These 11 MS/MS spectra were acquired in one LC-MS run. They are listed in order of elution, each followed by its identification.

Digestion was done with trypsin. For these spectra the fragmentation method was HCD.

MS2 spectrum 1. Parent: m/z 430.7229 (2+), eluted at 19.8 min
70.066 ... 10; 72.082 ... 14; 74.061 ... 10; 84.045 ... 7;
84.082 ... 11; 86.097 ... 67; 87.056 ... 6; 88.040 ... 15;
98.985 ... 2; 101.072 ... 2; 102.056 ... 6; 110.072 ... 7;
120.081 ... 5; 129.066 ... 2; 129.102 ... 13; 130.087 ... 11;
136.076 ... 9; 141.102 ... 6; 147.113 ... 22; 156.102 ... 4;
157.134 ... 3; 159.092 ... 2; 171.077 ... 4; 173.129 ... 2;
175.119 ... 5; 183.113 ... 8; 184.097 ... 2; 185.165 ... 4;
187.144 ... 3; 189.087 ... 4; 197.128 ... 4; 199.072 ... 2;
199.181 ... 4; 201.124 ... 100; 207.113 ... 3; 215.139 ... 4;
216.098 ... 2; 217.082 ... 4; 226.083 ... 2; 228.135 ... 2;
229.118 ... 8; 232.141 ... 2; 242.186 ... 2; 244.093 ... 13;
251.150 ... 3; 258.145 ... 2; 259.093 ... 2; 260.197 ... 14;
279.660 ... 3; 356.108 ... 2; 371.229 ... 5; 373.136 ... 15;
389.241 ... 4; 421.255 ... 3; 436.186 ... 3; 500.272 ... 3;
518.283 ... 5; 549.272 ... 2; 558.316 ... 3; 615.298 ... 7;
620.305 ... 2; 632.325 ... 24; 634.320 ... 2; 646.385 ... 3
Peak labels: imm(E-H2O) = 84.045, imm(K-NH3) = 84.082, imm(L/I) = 86.097, imm(N) = 87.056, a1 = 88.040, imm(E) = 102.056, y1-H2O = 129.102, y1-NH3 = 130.087, y1 = 147.113, a2 = 201.124, int NE-CO = 216.098, int NE-H2O = 226.083, int LN = 228.135, b2 = 229.118, y2-H2O = 242.186, int NE = 244.093, int EE = 259.093, y2 = 260.197, y3-H2O = 371.229, int NEE = 373.136, y3 = 389.241, y4-H2O = 500.272, y4 = 518.283, y5-NH3 = 615.298, y5 = 632.325
Call: DLNEEIK
Posterior probability: 0.98
Residues the ladder does not order: D1-L2

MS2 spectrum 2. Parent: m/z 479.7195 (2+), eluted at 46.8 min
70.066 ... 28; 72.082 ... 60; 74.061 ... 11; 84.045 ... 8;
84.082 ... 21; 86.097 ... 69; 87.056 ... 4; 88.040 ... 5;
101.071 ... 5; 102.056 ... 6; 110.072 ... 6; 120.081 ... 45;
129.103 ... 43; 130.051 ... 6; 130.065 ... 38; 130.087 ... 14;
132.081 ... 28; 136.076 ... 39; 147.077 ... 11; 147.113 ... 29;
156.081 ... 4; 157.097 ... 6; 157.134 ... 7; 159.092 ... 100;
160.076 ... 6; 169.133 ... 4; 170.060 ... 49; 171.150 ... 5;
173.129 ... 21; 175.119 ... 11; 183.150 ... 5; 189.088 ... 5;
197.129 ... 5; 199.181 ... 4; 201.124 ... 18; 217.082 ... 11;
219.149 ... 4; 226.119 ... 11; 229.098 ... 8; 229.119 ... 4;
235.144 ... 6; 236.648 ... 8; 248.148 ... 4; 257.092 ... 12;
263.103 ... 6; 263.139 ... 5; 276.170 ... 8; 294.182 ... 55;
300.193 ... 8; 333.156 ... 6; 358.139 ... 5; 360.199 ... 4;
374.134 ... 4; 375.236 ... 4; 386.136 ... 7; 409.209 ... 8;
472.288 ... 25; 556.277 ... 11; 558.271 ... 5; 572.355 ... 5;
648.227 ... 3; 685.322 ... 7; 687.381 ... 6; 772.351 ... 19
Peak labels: imm(E-H2O) = 84.045, imm(K-NH3) = 84.082, imm(D) = 88.040, imm(E) = 102.056, imm(F) = 120.081, y1-H2O = 129.103, y1-NH3 = 130.087, y1 = 147.113, imm(W) = 159.092, y2-H2O = 276.170, y2 = 294.182, y3 = 409.209, y4 = 556.277, y5 = 685.322, y6 = 772.351
Call: WSEFDFK
Posterior probability: 0.99
Residues the ladder does not order: none

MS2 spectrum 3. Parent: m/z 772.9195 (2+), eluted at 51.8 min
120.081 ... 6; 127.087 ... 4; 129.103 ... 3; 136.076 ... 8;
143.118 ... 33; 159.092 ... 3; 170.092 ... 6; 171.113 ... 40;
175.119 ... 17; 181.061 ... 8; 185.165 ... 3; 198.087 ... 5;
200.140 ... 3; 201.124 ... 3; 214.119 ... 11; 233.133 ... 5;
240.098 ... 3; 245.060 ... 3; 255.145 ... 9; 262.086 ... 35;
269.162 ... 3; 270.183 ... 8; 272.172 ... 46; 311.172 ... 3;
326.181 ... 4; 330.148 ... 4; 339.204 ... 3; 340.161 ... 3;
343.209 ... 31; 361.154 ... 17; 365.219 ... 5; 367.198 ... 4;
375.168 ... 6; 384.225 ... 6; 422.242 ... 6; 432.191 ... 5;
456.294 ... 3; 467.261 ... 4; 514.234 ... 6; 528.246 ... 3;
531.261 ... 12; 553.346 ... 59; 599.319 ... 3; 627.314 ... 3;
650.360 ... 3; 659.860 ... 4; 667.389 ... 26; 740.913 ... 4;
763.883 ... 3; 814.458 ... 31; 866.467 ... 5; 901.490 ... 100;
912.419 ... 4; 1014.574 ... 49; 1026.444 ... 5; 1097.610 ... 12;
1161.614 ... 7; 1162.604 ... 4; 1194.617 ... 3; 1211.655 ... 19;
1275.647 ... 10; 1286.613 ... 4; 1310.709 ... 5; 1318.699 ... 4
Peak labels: imm(F) = 120.081, a2 = 143.118, b2 = 171.113, y1 = 175.119, int IS = 201.124, int VN = 214.119, y2-NH3 = 255.145, int NM[Oxidation] = 262.086, b3 = 270.183, y2 = 272.172, y3-NH3 = 326.181, y3 = 343.209, int VNM[Oxidation] = 361.154, b4-NH3 = 367.198, int NM[Oxidation]I = 375.168, b4 = 384.225, y4 = 456.294, b5-CH4SO = 467.261, b5-NH3 = 514.234, b5 = 531.261, y5 = 553.346, b6-NH3 = 627.314, y6-NH3 = 650.360, y6 = 667.389, y7 = 814.458, y8 = 901.490, y9 = 1014.574, y10-CH4SO = 1097.610, y10 = 1161.614, y11-CH4SO = 1211.655, y11 = 1275.647
Call: AVVNM[Oxidation]ISFNPIAPR
Posterior probability: 0.99
Residues the ladder does not order: A1-V2

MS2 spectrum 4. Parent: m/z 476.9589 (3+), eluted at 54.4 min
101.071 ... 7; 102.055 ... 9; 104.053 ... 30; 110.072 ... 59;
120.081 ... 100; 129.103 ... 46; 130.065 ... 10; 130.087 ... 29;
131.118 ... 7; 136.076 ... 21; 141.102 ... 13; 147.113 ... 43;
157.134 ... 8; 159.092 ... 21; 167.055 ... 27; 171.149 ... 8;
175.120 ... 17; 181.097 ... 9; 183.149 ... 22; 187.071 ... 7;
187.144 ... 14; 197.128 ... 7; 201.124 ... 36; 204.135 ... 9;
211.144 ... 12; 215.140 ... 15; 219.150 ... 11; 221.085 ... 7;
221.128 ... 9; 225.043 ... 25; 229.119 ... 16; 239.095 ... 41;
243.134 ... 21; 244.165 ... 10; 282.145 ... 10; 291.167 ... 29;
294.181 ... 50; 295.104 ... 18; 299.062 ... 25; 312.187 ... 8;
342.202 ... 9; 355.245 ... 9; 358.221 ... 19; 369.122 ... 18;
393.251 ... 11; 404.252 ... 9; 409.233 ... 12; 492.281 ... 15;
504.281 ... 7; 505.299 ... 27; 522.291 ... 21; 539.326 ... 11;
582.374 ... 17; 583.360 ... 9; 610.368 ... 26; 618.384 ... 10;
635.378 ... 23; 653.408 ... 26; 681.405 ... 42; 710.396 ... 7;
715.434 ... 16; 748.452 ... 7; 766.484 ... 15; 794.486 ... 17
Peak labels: imm(E) = 102.055, imm(F) = 120.081, y1-H2O = 129.103, y1-NH3 = 130.087, y1 = 147.113, a2 = 171.149, y3 2+ = 197.128, y2 = 294.181, int LEV = 342.202, b3 = 355.245, y3 = 393.251, y4-H2O = 504.281, y4 = 522.291, b5 = 539.326, a6 = 582.374, b6 = 610.368, y5 = 635.378, a7 = 653.408, b7 = 681.405, y6 = 748.452, b8 = 794.486
Call: VVRPSAALLEVFK
Posterior probability: 0.99
Residues the ladder does not order: V1-R3, P4-S5
Probably mixed in: IPTTIGMPLTISGK (3+), giving y2 = 204.135, b2 = 211.144, y3 = 291.167, y4 = 404.252, y5 = 505.299, y6 = 618.384, y7 = 715.434

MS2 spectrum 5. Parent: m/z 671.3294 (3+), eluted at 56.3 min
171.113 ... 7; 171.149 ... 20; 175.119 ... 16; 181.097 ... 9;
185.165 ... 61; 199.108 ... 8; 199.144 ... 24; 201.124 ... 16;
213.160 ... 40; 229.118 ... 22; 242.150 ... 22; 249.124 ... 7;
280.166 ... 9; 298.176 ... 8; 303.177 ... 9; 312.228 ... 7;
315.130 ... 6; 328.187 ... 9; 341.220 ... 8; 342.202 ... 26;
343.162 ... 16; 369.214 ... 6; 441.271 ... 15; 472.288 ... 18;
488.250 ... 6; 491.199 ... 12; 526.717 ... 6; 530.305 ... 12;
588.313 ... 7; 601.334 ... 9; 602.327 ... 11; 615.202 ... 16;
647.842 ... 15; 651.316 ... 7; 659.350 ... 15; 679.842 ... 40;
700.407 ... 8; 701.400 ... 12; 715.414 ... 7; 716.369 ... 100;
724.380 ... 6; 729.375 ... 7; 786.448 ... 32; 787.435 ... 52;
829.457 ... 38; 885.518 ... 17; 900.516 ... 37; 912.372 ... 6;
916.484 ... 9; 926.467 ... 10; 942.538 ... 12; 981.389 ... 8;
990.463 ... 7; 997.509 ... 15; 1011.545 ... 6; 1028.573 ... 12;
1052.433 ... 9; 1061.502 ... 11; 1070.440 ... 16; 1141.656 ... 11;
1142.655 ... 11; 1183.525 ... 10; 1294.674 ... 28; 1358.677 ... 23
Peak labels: y1 = 175.119, int PSL-H2O = 280.166, int PSL = 298.176, y3 = 303.177, int GEQ = 315.130, int APSL = 369.214, b9-H2O 2+ = 491.199, b10-H2O 2+ = 526.717, y5 = 530.305, b5 = 615.202, y6 = 659.350, y7 = 716.369, y8 = 829.457, b8 = 912.372, y9 = 942.538, b9-H2O = 981.389, b10-H2O = 1052.433, b10 = 1070.440, b11 = 1183.525
Call: MDHC[Carbamidomethyl]APSLSALIGEQVGAR
Posterior probability: 0.99
Residues the ladder does not order: M1-A5, P6-L8, S9-A10, Q15-V16, G17-A18
Probably mixed in: LVLDIVPTVATTHVTEM[Oxidation]R (3+), giving b2 = 213.160, b4 = 441.271, y5 = 651.316, y8 = 990.463, y9 = 1061.502, y12 = 1358.677

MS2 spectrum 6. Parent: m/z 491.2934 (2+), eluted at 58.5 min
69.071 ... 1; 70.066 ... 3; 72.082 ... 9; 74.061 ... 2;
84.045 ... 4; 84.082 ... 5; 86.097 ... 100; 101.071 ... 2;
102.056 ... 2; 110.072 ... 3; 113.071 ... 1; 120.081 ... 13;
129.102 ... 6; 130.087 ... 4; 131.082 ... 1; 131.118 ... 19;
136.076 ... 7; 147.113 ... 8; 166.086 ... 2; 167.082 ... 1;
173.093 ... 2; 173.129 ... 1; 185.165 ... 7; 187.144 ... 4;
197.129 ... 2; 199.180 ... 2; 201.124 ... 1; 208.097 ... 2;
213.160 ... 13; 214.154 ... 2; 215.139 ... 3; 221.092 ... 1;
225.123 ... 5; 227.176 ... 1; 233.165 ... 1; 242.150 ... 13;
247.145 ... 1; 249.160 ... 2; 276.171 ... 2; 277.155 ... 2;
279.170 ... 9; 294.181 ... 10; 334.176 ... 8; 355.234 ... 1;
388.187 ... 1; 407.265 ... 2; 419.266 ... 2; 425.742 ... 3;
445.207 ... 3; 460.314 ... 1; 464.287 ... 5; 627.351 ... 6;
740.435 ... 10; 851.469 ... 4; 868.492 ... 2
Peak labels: imm(Q-NH3) = 84.045, imm(K-NH3) = 84.082, imm(L/I) = 86.097, imm(Q) = 101.071, imm(F) = 120.081, y1-H2O = 129.102, y1-NH3 = 130.087, imm(Y) = 136.076, y1 = 147.113, a2 = 214.154, int YG = 221.092, b2-NH3 = 225.123, b2 = 242.150, y2-H2O = 276.171, y2-NH3 = 277.155, y2 = 294.181, int LYG = 334.176, b3 = 355.234, y3 = 407.265, y4 = 464.287, y5 = 627.351, y6 = 740.435, y7-NH3 = 851.469, y7 = 868.492
Call: LQLYGLFK
Posterior probability: 0.99
Residues the ladder does not order: none

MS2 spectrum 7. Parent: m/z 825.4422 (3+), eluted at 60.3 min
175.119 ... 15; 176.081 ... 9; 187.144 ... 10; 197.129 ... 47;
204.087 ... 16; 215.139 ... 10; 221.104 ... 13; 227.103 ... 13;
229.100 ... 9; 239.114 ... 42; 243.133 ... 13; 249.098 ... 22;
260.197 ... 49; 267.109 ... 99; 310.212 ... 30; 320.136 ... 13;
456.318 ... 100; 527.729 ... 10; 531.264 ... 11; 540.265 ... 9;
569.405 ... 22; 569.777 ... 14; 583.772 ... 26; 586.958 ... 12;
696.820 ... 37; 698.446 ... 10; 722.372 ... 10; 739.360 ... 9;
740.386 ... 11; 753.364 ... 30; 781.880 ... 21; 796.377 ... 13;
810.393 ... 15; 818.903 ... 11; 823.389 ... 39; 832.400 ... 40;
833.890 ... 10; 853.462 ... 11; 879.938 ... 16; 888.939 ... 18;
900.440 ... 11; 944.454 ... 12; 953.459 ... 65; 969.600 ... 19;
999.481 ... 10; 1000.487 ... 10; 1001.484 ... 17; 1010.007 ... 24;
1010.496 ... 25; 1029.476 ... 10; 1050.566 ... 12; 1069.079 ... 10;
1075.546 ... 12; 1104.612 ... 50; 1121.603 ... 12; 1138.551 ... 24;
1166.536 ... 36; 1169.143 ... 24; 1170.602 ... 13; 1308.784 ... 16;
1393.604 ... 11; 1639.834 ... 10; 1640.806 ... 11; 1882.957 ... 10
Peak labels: int TI-CO = 187.144, int PV = 197.129, int TI = 215.139, int PE = 227.103, a2 = 239.114, int EL = 243.133, b2-H2O = 249.098, y2 = 260.197, b2 = 267.109, int LPV = 310.212, b3-H2O = 320.136, y4 = 456.318, y5 = 569.405, b10 2+ = 583.772, b12 2+ = 696.820, y6 = 698.446, b13 2+ = 753.364, b14 2+ = 781.880, b7 = 796.377, b15-H2O 2+ = 823.389, b15 2+ = 832.400, b16-H2O 2+ = 879.938, b16 2+ = 888.939, b17-H2O 2+ = 944.454, b17 2+ = 953.459, y9 = 969.600, b18-NH3 2+ = 1001.484, b18 2+ = 1010.007, y19 2+ = 1069.079, y20 2+ = 1104.612, a10 = 1138.551, b10 = 1166.536, y21 2+ = 1169.143, y12 = 1308.784
Call: HEANTSRPC[Carbamidomethyl]IPELGTIELPVIK
Posterior probability: 0.99
Residues the ladder does not order: N4-R7, P8-I10, P11-E12, P19-V20, I21-K22

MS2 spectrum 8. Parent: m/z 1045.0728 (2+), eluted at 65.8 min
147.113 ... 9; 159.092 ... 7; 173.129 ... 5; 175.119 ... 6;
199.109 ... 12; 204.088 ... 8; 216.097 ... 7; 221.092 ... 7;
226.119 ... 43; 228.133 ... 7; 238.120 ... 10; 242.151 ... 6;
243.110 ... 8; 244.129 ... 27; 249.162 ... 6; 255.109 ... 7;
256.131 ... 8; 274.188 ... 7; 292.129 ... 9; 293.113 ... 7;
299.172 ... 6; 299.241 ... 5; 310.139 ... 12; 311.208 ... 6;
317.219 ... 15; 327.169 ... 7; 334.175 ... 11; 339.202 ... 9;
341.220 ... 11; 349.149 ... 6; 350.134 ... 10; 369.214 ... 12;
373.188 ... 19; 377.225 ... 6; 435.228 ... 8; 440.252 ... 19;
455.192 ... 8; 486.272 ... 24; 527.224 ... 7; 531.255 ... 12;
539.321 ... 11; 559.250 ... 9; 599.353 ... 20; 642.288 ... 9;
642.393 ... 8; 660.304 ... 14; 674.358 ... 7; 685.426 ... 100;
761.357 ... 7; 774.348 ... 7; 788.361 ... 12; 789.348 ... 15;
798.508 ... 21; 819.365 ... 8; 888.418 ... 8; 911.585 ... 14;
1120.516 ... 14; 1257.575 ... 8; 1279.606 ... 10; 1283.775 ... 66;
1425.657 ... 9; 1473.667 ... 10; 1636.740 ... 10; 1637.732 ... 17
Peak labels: y1 = 147.113, int PSA-H2O = 238.120, int AGN = 243.110, int PSA = 256.131, int GYA = 292.129, y3 = 317.219, b3 = 334.175, int GYAG = 349.149, int IPSA = 369.214, int PQF = 373.188, int PSAIA = 440.252, int PQFI = 486.272, int PSAIAV = 539.321, b6-NH3 = 559.250, int PQFII = 599.353, y12 2+ = 642.393, b7-NH3 = 660.304, y7 = 685.426, b8-H2O = 788.361, b8-NH3 = 789.348, y8 = 798.508, y9 = 911.585, y12 = 1283.775
Call: LGYAGNTEPQFIIPSAIAVK
Posterior probability: 0.90
Residues the ladder does not order: L1-Y3, A4-E8, P9-F11, P14-I17, A18-V19

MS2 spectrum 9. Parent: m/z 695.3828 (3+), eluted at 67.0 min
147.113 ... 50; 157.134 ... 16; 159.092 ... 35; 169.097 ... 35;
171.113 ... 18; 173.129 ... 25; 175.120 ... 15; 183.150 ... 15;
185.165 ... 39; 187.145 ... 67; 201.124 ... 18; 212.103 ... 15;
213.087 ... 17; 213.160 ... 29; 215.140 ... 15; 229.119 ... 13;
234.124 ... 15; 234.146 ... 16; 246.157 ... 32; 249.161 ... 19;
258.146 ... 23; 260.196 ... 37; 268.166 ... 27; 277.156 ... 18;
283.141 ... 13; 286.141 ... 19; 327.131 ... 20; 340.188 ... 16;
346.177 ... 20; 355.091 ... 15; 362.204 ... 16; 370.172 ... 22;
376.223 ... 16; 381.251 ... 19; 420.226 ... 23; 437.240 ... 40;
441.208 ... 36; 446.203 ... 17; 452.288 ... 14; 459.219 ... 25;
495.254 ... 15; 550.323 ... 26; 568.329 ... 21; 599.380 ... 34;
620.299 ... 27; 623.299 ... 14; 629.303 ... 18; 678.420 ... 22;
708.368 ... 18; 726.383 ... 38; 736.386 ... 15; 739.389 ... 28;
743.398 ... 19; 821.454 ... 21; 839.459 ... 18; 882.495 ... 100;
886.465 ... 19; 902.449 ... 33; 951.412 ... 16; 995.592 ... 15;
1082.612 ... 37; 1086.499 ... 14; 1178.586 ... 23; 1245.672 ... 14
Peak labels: y1 = 147.113, int SLG = 258.146, y2 = 260.196, int PAV = 268.166, int PLE = 340.188, b4-H2O = 370.172, int VLY = 376.223, int PAVL = 381.251, int EPPL = 437.240, b5-H2O = 441.208, b5 = 459.219, int PPLEL = 550.323, y5 = 599.380, y6-H2O = 678.420, b8-H2O = 708.368, b8 = 726.383, b9-H2O = 821.454, b9 = 839.459, y8 = 882.495, y9 = 995.592, y10 = 1082.612, y11 = 1245.672
Call: ASQTAPAVLYSLGEPPLELK
Posterior probability: 0.90
Residues the ladder does not order: A1-A5, P6-V8, G13-P15, P16-E18

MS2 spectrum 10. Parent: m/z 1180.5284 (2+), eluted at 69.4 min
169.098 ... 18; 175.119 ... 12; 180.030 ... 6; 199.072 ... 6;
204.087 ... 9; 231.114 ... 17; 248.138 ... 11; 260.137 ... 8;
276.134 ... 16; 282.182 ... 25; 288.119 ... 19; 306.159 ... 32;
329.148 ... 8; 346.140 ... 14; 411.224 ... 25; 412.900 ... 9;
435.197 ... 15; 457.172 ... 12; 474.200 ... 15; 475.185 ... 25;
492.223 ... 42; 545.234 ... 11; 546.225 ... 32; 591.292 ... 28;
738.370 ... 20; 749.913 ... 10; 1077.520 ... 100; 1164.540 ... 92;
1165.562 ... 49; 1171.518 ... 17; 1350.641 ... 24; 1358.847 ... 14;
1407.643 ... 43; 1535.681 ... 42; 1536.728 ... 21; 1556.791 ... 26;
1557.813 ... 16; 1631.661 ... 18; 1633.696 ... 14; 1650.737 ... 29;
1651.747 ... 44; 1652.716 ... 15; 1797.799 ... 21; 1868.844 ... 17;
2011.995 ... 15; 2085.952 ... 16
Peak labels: y1 = 175.119, a2 = 248.138, b2 = 276.134, int SEA = 288.119, y2 = 306.159, b3-NH3 = 346.140, y3 = 435.197, b4-H2O = 474.200, b4-NH3 = 475.185, y4 = 492.223, b5-H2O = 545.234, b5-NH3 = 546.225, y5 = 591.292, y6 = 738.370, y9 = 1077.520, y10 = 1164.540, prec-H2O 2+ = 1171.518, y11 = 1350.641, y12 = 1407.643, y13 = 1535.681, y14-NH3 = 1633.696, y14 = 1650.737, y14 isotope = 1651.747, y15 = 1797.799, b16 = 1868.844
Call: QFSEAFDQGWSPNQFVGEMR
Posterior probability: 0.99
Residues the ladder does not order: Q1-F2, S3-A5, P12-Q14

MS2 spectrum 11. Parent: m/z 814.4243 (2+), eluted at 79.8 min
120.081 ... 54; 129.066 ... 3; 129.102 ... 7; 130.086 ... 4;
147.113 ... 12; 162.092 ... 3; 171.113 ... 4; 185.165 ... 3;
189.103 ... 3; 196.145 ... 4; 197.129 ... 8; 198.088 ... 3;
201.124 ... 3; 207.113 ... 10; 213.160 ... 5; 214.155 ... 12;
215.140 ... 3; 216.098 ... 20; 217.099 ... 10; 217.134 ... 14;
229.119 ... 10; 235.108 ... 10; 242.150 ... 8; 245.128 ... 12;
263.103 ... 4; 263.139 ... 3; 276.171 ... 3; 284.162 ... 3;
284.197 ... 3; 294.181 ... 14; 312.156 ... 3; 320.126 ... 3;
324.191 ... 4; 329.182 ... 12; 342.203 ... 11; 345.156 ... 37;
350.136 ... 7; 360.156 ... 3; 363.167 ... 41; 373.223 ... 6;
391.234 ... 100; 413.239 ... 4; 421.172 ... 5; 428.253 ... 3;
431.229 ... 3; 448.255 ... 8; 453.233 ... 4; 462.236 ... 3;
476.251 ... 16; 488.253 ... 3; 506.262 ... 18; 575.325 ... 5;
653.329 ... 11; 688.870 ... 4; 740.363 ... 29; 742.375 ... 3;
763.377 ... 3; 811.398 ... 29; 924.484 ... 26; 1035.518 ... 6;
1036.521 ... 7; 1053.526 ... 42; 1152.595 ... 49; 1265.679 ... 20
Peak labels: imm(F) = 120.081, y1-H2O = 129.102, y1-NH3 = 130.086, y1 = 147.113, int IV-CO = 185.165, int SQ-H2O = 198.088, int VE-CO = 201.124, a2 = 207.113, int IV = 213.160, int QI-CO = 214.155, int SQ = 216.098, b2-H2O = 217.099, int PF-CO = 217.134, int VE = 229.119, b2 = 235.108, int QI = 242.150, int PF = 245.128, int FD = 263.103, y2-H2O = 276.171, y2 = 294.181, int IVE-H2O = 324.191, int SQI = 329.182, int IVE = 342.203, b3-H2O = 345.156, int SFD = 350.136, int FDP = 360.156, b3 = 363.167, y3-H2O = 373.223, y3 = 391.234, int VELA = 413.239, int ASFD = 421.172, int SQIV = 428.253, a4 = 448.255, b4 = 476.251, y4-H2O = 488.253, y4 = 506.262, b5 = 575.325, y5 = 653.329, y6 = 740.363, y7 = 811.398, y8 = 924.484, y9-H2O = 1035.518, y9-H2O isotope = 1036.521, y9 = 1053.526, y10 = 1152.595, y11 = 1265.679
Call: FSQIVELASFDPFK
Posterior probability: 0.99
Residues the ladder does not order: F1-S2